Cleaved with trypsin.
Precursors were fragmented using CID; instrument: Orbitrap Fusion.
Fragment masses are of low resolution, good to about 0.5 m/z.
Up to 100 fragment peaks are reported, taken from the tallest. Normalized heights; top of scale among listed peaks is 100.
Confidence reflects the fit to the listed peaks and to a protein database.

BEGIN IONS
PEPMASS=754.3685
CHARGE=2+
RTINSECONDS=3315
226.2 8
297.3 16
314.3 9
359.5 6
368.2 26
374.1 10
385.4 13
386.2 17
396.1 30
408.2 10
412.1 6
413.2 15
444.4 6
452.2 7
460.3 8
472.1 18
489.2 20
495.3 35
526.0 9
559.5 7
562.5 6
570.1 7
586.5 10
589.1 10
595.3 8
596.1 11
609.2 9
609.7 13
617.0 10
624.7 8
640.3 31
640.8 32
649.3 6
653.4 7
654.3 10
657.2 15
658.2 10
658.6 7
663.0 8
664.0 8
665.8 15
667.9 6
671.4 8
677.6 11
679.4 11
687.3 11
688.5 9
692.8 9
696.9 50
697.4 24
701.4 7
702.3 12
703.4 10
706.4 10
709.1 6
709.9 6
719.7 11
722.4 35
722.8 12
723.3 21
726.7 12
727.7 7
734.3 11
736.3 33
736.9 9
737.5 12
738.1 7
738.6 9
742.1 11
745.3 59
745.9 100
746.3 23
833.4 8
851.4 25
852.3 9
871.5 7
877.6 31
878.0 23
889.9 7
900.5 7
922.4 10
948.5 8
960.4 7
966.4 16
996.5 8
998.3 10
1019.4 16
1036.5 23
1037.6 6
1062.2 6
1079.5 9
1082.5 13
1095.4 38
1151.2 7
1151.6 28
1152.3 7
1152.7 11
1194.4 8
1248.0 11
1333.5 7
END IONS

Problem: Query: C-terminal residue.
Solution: K, that is, lysine.

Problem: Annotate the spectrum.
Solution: 408.2 -> y(3), 495.3 -> y(4), 609.2 -> y(5), 640.8 -> y(11)(2+), 657.2 -> b(6), 696.9 -> y(12)(2+), 722.4 -> y(6), 745.9 -> precursor-H2O(2+), 833.4 -> y(7)-H2O, 851.4 -> y(7), 852.3 -> y(7) 13C, 871.5 -> a(8), 922.4 -> y(8), 996.5 -> b(9)-NH3, 1036.5 -> y(9), 1037.6 -> y(9) 13C, 1082.5 -> b(10)-H2O, 1151.6 -> y(10)

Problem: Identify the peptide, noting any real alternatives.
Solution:
  DIKDNAELNSFNK (0.99)

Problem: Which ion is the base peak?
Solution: The peak at m/z 745.9 is precursor-H2O(2+): the whole peptide after loss of water.

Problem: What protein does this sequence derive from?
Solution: leucine--tRNA ligase (AB1Y20_009959, A0AB34K324), residues 1082 to 1094.